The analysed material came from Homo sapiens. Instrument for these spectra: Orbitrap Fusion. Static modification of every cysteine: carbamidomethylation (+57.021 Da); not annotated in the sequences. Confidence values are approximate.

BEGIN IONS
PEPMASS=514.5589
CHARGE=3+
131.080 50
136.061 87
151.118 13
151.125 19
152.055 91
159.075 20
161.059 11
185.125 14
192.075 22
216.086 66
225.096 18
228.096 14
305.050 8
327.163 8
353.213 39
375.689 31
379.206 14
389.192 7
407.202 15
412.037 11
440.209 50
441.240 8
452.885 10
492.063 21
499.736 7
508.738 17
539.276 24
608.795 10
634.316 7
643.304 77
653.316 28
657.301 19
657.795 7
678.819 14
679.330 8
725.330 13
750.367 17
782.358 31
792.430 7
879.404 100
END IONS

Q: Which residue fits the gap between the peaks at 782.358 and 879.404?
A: Gap: 97.046 | Match: proline (P) | Residue mass: 97.053

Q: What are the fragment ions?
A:
131.080	a2
159.075	b2
185.125	y1
225.096	int(SH)
228.096	b3-H3PO4
353.213	y3
440.209	y9^2+
499.736	y10-H2O^2+
508.738	y10^2+
539.276	y5
608.795	y12^2+
643.304	y13-H3PO4^2+
678.819	y14-H3PO4^2+
679.330	y14-H3PO4^2+ iso1
782.358	y8
879.404	y9

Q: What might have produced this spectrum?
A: {"SAS(+79.97)LSHPGGEGEPAR(+10.01)": 0.90, "SASLS(+79.97)HPGGEGEPAR(+10.01)": 0.05}